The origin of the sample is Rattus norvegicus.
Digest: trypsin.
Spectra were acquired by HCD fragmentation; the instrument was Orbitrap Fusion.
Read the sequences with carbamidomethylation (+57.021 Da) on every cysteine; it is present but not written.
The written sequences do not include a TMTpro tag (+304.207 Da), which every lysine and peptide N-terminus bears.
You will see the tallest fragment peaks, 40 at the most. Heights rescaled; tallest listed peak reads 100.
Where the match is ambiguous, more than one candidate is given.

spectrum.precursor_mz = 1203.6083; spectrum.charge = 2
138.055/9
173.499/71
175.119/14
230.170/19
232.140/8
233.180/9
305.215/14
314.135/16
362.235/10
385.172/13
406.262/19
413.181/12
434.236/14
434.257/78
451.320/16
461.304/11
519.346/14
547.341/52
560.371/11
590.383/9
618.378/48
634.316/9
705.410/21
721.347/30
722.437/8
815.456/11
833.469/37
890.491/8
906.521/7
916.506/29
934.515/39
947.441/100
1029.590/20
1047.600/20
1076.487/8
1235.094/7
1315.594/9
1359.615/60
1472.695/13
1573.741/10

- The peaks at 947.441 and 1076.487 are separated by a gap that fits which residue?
  The residue matching the gap of 129.046 is glutamate (E), residue mass 129.043.

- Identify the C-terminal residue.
  Arginine, symbol R.

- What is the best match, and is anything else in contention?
  ELASQTLPWEPESAETTGR (prob. 0.99)

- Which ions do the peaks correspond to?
  947.44,y9
434.26,b1
1359.62,y12
547.34,b2
618.38,b3
934.52,b6
833.47,b5
721.35,y7
916.51,b6-H2O
705.41,b4
1047.60,b7
1029.59,b7-H2O
406.26,a1
314.14,int(PES)
519.35,a2
175.12,y1
434.24,y4
305.22,tag ion
385.17,int(PESA)
1472.70,y13
413.18,int(PWE)
815.46,b5-H2O
1573.74,y14
590.38,a3
634.32,y6
1076.49,y10
232.14,y2
906.52,a6